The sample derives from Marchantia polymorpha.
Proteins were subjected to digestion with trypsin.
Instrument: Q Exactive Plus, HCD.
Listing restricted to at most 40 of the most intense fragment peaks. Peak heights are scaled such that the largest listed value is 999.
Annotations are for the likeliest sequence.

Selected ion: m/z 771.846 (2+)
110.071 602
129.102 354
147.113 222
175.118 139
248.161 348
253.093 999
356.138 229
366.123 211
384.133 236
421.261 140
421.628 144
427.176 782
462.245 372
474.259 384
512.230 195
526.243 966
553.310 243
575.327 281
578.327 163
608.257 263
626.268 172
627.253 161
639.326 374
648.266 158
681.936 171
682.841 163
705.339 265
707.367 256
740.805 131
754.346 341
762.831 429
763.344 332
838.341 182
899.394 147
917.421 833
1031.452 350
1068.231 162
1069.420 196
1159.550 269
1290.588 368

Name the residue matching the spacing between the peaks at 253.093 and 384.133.
The residue mass of methionine (M) is 131.040, which matches the gap of 131.040.

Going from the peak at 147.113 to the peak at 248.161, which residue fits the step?
The residue matching the gap of 101.048 is threonine (T), residue mass 101.048.

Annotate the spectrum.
{"y1 +K": 147.113, "y2 +T": 248.161, "y4 +PE": 474.259, "y7 +GSS": 705.339, "y9 +PD": 917.421, "y10 +N": 1031.452, "y11 +K": 1159.550, "y12 +M": 1290.588, "b2 +HD": 253.093, "b3 +M": 384.133, "b4 +K": 512.230, "b5 +N": 626.268, "b7 +PD": 838.341, "b10 +GSS": 1069.420, "b12++ +PE": 648.266, "y1-H2O": 129.102, "y9-H2O": 899.394, "b3-H2O": 366.123, "b5-H2O": 608.257, "a3": 356.138, "precursor-H2O++": 762.831, "precursor-NH3++": 763.344, "immonium H": 110.071}

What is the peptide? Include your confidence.
* HDMKNPDGSSPETK (99%)

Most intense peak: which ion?
Ion: b2. m/z: 253.093. Corresponds to the first 2 residues (HD), charge 1+.

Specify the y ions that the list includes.
y1, y2, y4, y7, y9, y10, y11 and y12.